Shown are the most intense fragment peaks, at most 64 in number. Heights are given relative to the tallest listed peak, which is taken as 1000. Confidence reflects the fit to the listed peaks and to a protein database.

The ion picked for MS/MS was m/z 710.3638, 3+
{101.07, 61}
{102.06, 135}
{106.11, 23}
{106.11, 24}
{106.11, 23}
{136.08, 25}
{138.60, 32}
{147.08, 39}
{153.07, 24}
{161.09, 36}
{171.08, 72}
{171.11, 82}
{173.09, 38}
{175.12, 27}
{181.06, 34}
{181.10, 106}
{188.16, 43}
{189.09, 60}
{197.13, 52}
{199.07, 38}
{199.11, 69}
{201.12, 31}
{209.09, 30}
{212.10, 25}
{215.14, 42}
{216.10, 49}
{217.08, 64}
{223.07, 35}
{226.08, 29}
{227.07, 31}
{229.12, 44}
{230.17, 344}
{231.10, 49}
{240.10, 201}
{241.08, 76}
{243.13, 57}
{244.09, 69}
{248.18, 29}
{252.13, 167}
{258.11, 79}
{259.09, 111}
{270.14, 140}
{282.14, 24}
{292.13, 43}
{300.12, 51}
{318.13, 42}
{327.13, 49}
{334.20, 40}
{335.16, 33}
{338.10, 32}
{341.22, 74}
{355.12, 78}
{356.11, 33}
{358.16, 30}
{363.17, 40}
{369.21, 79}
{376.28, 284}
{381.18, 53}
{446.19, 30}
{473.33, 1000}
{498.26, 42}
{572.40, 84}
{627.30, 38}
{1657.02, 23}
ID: TSEQPTAVEEIEQDVPK(+229.16) (confidence 0.85)
Modified residues: a TMT 6/10/11-plex tag on K17
Monoisotopic mass: 2128.0738 Da
Precursor mass error: -2.0 ppm
Order not fixed by the main ion series: T1-S2, P5-D14
Annotated peaks:
{101.07, 61} = Q immonium
{102.06, 135} = E immonium
{106.11, 23} = unassigned
{106.11, 24} = unassigned
{106.11, 23} = unassigned
{136.08, 25} = unassigned
{138.60, 32} = unassigned
{147.08, 39} = unassigned
{153.07, 24} = unassigned
{161.09, 36} = a2
{171.08, 72} = b2-H2O
{171.11, 82} = unassigned
{173.09, 38} = unassigned
{175.12, 27} = unassigned
{181.06, 34} = unassigned
{181.10, 106} = unassigned
{188.16, 43} = unassigned
{189.09, 60} = b2
{197.13, 52} = unassigned
{199.07, 38} = unassigned
{199.11, 69} = unassigned
{201.12, 31} = unassigned
{209.09, 30} = unassigned
{212.10, 25} = unassigned
{215.14, 42} = unassigned
{216.10, 49} = unassigned
{217.08, 64} = unassigned
{223.07, 35} = unassigned
{226.08, 29} = unassigned
{227.07, 31} = unassigned
{229.12, 44} = unassigned
{230.17, 344} = whole tag
{231.10, 49} = unassigned
{240.10, 201} = unassigned
{241.08, 76} = unassigned
{243.13, 57} = unassigned
{244.09, 69} = unassigned
{248.18, 29} = unassigned
{252.13, 167} = internal PTA-H2O
{258.11, 79} = unassigned
{259.09, 111} = unassigned
{270.14, 140} = internal PTA
{282.14, 24} = unassigned
{292.13, 43} = unassigned
{300.12, 51} = b3-H2O
{318.13, 42} = b3
{327.13, 49} = unassigned
{334.20, 40} = unassigned
{335.16, 33} = unassigned
{338.10, 32} = unassigned
{341.22, 74} = unassigned
{355.12, 78} = unassigned
{356.11, 33} = unassigned
{358.16, 30} = internal VEE
{363.17, 40} = unassigned
{369.21, 79} = internal PTAV
{376.28, 284} = y1
{381.18, 53} = unassigned
{446.19, 30} = b4
{473.33, 1000} = y2
{498.26, 42} = internal PTAVE
{572.40, 84} = y3
{627.30, 38} = internal PTAVEE
{1657.02, 23} = unassigned

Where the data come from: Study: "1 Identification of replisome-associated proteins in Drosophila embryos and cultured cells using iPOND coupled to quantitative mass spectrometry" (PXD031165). Source species: Drosophila melanogaster. The protease here was trypsin. Precursors were fragmented using HCD.